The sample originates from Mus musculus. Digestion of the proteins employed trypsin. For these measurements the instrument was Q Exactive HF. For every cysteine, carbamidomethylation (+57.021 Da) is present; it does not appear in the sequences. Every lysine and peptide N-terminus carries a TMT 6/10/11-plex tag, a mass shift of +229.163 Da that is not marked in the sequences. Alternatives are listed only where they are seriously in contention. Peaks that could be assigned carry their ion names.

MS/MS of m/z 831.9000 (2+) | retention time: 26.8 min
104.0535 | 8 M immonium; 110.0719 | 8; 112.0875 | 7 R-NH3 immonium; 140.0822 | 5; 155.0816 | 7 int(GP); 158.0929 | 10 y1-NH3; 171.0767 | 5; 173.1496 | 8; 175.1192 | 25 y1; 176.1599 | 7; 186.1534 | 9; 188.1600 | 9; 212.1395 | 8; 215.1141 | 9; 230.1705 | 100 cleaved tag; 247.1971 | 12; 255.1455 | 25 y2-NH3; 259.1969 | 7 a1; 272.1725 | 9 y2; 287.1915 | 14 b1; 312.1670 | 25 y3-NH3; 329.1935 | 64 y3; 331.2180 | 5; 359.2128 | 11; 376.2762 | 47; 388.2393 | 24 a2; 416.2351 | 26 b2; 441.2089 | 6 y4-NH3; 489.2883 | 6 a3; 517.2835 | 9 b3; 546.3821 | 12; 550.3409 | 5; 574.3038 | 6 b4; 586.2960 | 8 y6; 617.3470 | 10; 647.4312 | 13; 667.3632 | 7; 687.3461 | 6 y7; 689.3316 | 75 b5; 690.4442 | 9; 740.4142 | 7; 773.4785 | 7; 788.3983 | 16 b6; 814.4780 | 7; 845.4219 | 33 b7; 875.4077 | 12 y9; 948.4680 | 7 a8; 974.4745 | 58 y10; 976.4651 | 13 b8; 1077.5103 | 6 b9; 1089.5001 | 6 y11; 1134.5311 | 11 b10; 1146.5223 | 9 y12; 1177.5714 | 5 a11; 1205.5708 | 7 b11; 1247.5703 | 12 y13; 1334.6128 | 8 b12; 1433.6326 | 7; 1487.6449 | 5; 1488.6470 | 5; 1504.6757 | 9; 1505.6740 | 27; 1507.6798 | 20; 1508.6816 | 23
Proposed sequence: GETGDVGMTGAEGPR
How sure: 0.90
Elemental formula: C64[13C]4H112N19[15N]O26S; Calculated mass: 1661.7882 Da; Precursor mass error: -1.6 ppm; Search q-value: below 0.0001; Measured neutral mass: 1661.785 Da; Residues whose order the peaks leave open: none